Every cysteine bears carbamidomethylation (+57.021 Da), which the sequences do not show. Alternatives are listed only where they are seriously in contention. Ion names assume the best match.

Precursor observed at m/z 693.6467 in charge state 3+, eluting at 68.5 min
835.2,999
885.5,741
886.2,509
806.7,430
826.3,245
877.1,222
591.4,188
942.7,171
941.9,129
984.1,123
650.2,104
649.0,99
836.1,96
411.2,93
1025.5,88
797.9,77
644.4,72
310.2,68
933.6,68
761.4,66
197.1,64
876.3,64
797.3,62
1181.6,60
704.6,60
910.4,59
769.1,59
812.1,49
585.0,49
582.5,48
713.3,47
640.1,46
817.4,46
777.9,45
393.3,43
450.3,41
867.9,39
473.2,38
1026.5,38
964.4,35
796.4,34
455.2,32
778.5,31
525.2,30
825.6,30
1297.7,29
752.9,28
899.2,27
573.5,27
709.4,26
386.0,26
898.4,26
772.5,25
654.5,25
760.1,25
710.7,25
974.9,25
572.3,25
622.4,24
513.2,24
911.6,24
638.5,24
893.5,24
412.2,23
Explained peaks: {"386.0": "y3+ +HTE", "473.2": "y4+ +S", "572.3": "y5+ +V", "709.4": "y6+ +H", "796.4": "y7+ +S", "910.4": "y8+ +N", "1025.5": "y9+ +D", "1181.6": "y11+ +GV", "591.4": "y11++", "649.0": "y12++ +D", "713.3": "y13++ +E", "777.9": "y14++ +E", "806.7": "y15++ +G", "835.2": "y16++ +G", "885.5": "y17++ +T", "941.9": "y18++ +I", "197.1": "b2+ +[+26.0157]-IG", "310.2": "b3+ +I", "411.2": "b4+ +T", "525.2": "b6+ +GG", "654.5": "b7+ +E", "898.4": "b9+ +ED", "455.2": "y4-H2O+", "393.3": "b4-H2O+", "450.3": "b5-H2O+", "412.2": "b4+ 13C", "1026.5": "y9+ 13C"}
Ranked matches:
1) [+26.0157]-IGITGGEEDGVDNSHVSHTE (fairly high, 85%)
Modifications: an acetaldehyde adduct on the N-terminus
Theoretical neutral mass: 2077.9189 Da
Matched intensity: 57%
Bond coverage: 15 of 19
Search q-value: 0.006
Protein match: Fructose-bisphosphate aldolase (fba1, P36580)
Residues: 174-193
Taxon: Schizosaccharomyces pombe
Measured neutral mass: 2077.918 Da
Order not fixed by the main ion series: I1-G2, G10-V11, H18-E20

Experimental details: Material from Schizosaccharomyces pombe OY26 was analysed. Sample conditions: strain: oy26; material: whole cell lysate; extract: in-gel digest with GluC. Peptides were generated by digestion with Glu-C. Instrument used: LTQ Orbitrap Elite. Fragmentation used: CID. Fragment m/z values are accurate only to about 0.5.